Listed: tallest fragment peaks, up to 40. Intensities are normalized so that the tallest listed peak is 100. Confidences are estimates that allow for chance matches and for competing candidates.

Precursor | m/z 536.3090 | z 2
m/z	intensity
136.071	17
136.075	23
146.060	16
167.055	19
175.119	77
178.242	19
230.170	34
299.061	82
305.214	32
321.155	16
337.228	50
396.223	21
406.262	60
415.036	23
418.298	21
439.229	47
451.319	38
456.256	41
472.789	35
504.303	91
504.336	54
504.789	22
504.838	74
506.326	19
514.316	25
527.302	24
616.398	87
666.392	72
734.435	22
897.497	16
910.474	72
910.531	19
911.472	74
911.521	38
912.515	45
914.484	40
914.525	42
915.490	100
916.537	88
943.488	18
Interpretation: (+304.21)-AGSITYR
Chance of being right: 0.55
Other contenders: -
Peak annotations: y_1 +R at 175.119, y_3 +TY at 439.229, b_5 at 734.435, b_6 +Y at 897.497, y_2-NH3 at 321.155, p-H2O²⁺ at 527.302, Y immonium at 136.075, cleaved tag at 305.214

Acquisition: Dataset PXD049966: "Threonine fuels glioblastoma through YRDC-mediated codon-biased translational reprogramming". Source species: Homo sapiens. Protein digestion was performed with trypsin. Fragmentation: HCD; instrument: Orbitrap Fusion Lumos.